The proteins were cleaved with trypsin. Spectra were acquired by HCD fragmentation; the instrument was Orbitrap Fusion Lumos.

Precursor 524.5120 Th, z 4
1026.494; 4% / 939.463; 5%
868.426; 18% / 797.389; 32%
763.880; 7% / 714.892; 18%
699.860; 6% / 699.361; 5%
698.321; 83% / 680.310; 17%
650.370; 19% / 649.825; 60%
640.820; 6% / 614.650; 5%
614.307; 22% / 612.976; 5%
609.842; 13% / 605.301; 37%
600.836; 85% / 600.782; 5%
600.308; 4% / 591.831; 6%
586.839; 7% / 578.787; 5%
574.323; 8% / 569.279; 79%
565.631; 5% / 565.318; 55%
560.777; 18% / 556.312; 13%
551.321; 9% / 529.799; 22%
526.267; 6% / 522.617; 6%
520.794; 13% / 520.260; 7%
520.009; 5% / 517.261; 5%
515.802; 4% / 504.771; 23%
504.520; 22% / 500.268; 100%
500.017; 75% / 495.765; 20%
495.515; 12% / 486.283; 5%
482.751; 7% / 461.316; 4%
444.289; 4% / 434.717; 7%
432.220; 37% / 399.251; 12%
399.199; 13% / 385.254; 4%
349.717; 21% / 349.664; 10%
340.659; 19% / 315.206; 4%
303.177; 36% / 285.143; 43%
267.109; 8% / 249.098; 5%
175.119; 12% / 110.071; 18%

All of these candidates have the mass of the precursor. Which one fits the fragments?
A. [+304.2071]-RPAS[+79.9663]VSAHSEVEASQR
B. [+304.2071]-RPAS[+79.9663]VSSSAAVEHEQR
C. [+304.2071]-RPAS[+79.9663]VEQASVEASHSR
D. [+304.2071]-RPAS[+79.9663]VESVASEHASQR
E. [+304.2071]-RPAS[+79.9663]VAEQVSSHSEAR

Choice B, [+304.2071]-RPAS[+79.9663]VSSSAAVEHEQR. Compare the matched b and y ions: 6 for A, 21 for B, 4 for C, 6 for D and 4 for E.

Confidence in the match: 99%
Interpreted peaks: 175.12 y(1), 303.18 y(2), 432.22 y(3), 569.28 y(4), 285.14 y(4)^2, 698.32 y(5), 349.66 y(5)^2, 797.39 y(6), 399.20 y(6)^2, 868.43 y(7), 434.72 y(7)^2, 939.46 y(8), 1026.49 y(9), 600.78 y(11)^2, 461.32 b(1), 315.21 b(3)^2, 578.79 b(8)^2, 614.31 b(9)^2, 649.83 b(10)^2, 699.36 b(11)^2, 763.88 b(12)^2, 680.31 y(5)-18, 340.66 y(5)-18^2, 349.72 b(4)-98^2, 399.25 b(5)-98^2, 482.75 b(6)-18^2, 486.28 b(7)-98^2, 526.27 b(7)-18^2, 529.80 b(8)-98^2, 565.32 b(9)-98^2, 605.30 b(9)-18^2, 600.84 b(10)-98^2, 640.82 b(10)-18^2, 650.37 b(11)-98^2, 714.89 b(12)-98^2, 500.02 precursor-98^4, 520.01 precursor-18^4, 520.26 precursor-17^4, 249.10 int. EH-18, 267.11 int. EH, 110.07 immonium H, 500.27 precursor-98^4 isotope, 699.86 b(11)^2 isotope